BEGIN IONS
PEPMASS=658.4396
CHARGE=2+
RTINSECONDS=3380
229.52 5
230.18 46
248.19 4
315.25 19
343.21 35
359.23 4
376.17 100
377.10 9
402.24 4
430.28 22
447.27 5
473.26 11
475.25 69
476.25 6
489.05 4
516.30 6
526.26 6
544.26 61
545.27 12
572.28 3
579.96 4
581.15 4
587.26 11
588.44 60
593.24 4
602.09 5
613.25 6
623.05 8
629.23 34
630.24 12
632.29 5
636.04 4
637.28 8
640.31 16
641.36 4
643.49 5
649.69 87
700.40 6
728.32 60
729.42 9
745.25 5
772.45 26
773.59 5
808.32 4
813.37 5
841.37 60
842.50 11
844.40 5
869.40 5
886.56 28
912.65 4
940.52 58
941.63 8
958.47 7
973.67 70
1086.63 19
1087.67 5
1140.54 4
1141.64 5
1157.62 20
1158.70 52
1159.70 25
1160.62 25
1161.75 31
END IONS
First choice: (tmt)-LSNLALVK(tmt)
P(correct): 99%
Formula: C55[13C]8H112N12[15N]2O15 | Precursor error: +0.4 ppm | Bond coverage: 6 of 7 | Organism: Homo sapiens | Neutral mass: 1314.865 Da
Peak labels: y1 (376.17); y2 (475.25); y3 (588.44); y5 (772.45); y6 (886.56); y7 (973.67); b1 (343.21); b2 (430.28); b3 (544.26); b5 (728.32); b6 (841.37); b7 (940.52); y1-NH3 (359.23); y6-NH3 (869.40); b3-H2O (526.26); b4-NH3 (640.31); a1 (315.25); a2 (402.24); a3 (516.30); a5 (700.40); precursor-H2O^2 (649.69); y1 13C (377.10); y2 13C (476.25); b3 13C (545.27); b5 13C (729.42); y5 13C (773.59); b6 13C (842.50); b7 13C (941.63)

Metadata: The sample comes from Homo sapiens. Sample conditions: material: cells (streptavidin-enriched proximity-labeled proteins); genotype: doxycycline-inducible AT1R-APEX overexpression; extract: biotin-streptavidin enrichment; method: TMT multiplexed labeling, Orbitrap. enzyme=trypsin. How were the ions fragmented? By CID. Fragment masses are of low resolution, good to about 0.5 m/z.